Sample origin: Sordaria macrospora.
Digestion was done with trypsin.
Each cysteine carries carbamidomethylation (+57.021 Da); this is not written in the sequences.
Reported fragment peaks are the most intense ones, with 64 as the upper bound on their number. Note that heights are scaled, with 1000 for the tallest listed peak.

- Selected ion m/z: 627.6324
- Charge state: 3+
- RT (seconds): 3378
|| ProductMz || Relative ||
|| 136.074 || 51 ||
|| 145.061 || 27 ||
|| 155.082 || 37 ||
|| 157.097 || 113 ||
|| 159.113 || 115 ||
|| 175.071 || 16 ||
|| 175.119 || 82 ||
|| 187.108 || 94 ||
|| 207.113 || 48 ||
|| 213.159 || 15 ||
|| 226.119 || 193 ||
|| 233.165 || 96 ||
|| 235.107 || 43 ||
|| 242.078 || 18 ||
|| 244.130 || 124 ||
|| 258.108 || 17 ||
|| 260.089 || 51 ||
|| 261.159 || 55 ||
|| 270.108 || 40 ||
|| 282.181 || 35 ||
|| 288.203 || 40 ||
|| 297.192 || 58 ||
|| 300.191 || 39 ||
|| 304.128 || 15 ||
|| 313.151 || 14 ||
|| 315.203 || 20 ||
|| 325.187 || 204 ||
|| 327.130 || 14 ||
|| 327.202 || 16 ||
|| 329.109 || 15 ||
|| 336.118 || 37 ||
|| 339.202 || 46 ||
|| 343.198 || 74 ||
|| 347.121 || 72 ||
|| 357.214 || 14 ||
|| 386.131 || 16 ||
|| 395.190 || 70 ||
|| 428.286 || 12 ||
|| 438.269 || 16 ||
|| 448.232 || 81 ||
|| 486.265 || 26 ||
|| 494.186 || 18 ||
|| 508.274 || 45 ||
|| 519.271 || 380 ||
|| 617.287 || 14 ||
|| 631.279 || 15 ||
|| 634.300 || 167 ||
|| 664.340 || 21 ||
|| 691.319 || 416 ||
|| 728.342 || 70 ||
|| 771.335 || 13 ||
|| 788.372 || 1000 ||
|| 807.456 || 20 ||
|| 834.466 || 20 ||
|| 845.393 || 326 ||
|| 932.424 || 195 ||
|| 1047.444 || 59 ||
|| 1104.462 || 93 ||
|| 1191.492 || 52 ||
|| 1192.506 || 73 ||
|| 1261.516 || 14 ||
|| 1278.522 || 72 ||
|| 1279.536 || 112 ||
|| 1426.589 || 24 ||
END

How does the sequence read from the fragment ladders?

For the precursor at m/z 627.6324 in charge state 3+, the neutral mass is 1879.875 Da.

y ions in order from the C-terminus, measured from water plus a proton (19.018):
y1 175.119: +156.101 = R
y2 288.203: +113.084 = L/I
y3 448.232: +160.029 = C(+57.02)
y4 519.271: +71.039 = A
y5 634.300: +115.029 = D
y6 691.319: +57.019 = G
y7 788.372: +97.053 = P
y8 845.393: +57.021 = G
y9 932.424: +87.031 = S
y10 1047.444: +115.020 = D
y11 1104.462: +57.018 = G
y12 1191.492: +87.030 = S
y13 1278.522: +87.030 = S
How far from the last y ion to MH+? 602.36 = residues left unassigned

From a start of one proton (1.007), the b ions read from the N-terminal end:
b? 157.097: +156.090 = a gap that fits R, or G + V (order open)
b? 244.130: +87.033 = S
b? 343.198: +99.068 = V

Across the two ladders, b 343.198 to the complement of y 1278.522: 260.17 = a gap that fits F + L/I (order open)

So far the sequence reads [gap 156.090]SV[gap 260.17]SSGDSGPGDACLR, with masses in place of the unread parts. Any L could be I.

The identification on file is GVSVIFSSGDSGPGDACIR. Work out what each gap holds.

GV accounts for the 156.090 gap (calc. 156.090).
IF accounts for the 260.17 gap (calc. 260.152).
The whole peptide comes to 1879.873 Da, against 1879.875 measured.

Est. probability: 99%
Annotation: 145.061 = int(SG), 155.082 = int(GP), 157.097 = b2, 159.113 = int(VS-CO), 175.071 = int(SS), 175.119 = y1, 187.108 = int(VS), 207.113 = int(FS-CO), 213.159 = int(VI), 226.119 = b3-H2O, 233.165 = int(IF-CO), 235.107 = int(FS), 242.078 = int(SGD-H2O), 244.130 = b3, 260.089 = int(SGD), 261.159 = int(IF), 270.108 = int(PGD), 282.181 = int(SVI-H2O), 288.203 = y2, 300.191 = int(SVI), 315.203 = a4, 325.187 = b4-H2O, 327.130 = int(GPGD), 343.198 = b4, 347.121 = int(SSGD), 438.269 = b5-H2O, 448.232 = y3, 519.271 = y4, 634.300 = y5, 691.319 = y6, 771.335 = y7-NH3, 788.372 = y7, 845.393 = y8, 932.424 = y9, 1047.444 = y10, 1104.462 = y11, 1191.492 = y12, 1261.516 = y13-NH3, 1278.522 = y13, 1279.536 = y13 13C